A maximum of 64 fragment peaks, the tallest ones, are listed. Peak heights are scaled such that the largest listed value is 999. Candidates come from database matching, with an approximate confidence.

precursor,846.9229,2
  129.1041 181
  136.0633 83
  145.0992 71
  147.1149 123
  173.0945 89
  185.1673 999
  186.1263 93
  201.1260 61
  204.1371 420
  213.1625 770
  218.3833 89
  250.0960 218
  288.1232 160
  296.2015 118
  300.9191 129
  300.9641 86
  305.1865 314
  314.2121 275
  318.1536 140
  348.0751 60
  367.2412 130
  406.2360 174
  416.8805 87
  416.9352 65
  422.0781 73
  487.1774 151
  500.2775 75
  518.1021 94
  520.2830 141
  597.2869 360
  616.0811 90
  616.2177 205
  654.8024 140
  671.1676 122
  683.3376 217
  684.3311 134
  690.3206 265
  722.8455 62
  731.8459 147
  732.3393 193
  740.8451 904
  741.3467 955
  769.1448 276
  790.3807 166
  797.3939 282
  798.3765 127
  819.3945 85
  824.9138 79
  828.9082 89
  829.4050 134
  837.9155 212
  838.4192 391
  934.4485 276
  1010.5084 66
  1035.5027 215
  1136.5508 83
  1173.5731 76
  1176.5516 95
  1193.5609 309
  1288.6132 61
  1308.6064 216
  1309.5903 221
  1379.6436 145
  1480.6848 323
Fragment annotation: 129.10 [y1-H2O] | 145.10 [int TA-CO] | 147.11 [y1] | 173.09 [int TA] | 185.17 [a2] | 186.13 [y2-H2O] | 201.13 [int VT] | 204.14 [y2] | 213.16 [b2] | 288.12 [int TAD] | 296.20 [b3-H2O] | 305.19 [y3] | 314.21 [b3] | 367.24 [b4-H2O] | 406.24 [y4] | 500.28 [b5] | 520.28 [y5] | 597.29 [y11++] | 654.80 [y12++] | 683.34 [y6] | 690.32 [y13++] | 731.85 [y14-H2O++] | 732.34 [y14-NH3++] | 740.85 [y14++] | 741.35 [y14++ isotope] | 790.38 [y15++] | 797.39 [y7] | 837.92 [parent-H2O++] | 838.42 [parent-NH3++] | 934.45 [y8] | 1010.51 [b10] | 1035.50 [y9] | 1136.55 [y10] | 1173.57 [b11] | 1176.55 [y11-NH3] | 1193.56 [y11] | 1308.61 [y12] | 1379.64 [y13] | 1480.68 [y14]
Possible sequences:
#1 IVTADGTTHNYNTTGK (0.99)
Molecular formula: C71H113N21O27 | Precursor error: +11.7 ppm | Matched intensity: 78% | Bonds covered: 15 of 15 | Order not fixed by the main ion series: none

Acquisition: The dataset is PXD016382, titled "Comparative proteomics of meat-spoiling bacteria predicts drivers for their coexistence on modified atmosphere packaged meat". Experimental condition: material: bacterial cells; medium: meat simulation medium; time: exponential growth phase. Proteolysis: trypsin. Acquisition: HCD on Q Exactive HF-X.